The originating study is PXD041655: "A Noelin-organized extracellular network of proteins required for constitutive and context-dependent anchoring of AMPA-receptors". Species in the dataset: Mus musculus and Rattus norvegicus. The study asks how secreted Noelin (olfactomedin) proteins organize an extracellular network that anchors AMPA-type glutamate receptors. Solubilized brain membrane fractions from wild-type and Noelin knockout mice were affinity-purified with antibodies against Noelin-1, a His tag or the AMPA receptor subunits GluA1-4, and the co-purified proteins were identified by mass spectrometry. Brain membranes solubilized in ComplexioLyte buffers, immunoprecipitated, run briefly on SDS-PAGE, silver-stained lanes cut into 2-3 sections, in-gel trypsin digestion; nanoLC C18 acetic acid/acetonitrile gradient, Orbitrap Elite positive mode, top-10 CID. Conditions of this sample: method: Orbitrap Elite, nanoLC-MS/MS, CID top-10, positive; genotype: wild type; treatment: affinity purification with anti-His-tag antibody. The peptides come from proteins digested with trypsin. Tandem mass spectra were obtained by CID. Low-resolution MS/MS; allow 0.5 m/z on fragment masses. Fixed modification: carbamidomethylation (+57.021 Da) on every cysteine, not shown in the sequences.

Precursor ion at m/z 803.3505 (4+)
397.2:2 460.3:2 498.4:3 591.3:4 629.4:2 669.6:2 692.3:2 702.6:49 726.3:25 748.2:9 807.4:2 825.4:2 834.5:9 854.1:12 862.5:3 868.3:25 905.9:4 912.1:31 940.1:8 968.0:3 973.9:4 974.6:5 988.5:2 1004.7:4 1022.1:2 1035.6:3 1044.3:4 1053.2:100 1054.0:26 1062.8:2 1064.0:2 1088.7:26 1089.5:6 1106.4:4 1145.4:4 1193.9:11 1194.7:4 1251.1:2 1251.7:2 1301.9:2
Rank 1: FGSWMTDPLAPEGDNRVWYMD[Dehydrated]GYHNNR
How sure: leaning, 65%
Could also be: FGSWMTDPLAPEGD[Dehydrated]NRVWYMDGYHNNR (doubtful, 10%)
Positional isomers that this scan does not fully resolve.
Measured neutral mass: 3209.373 Da
Peak labels for the first candidate: 1053.2 [y17²⁺], 702.6 [y17³⁺], 1088.7 [y18²⁺], 726.3 [y18³⁺], 868.3 [y22³⁺], 854.1 [y13²⁺], 1193.9 [y20²⁺], 834.5 [y21³⁺], 940.1 [y15²⁺], 973.9 [y24³⁺], 1004.7 [y16²⁺], 591.3 [b5-H2O], 1106.4 [b10], 1035.6 [b9], 1301.9 [y22²⁺], 1251.1 [y21²⁺], 692.3 [b6-H2O], 825.4 [b7], 988.5 [y8], 460.3 [b4-H2O], 807.4 [b7-H2O]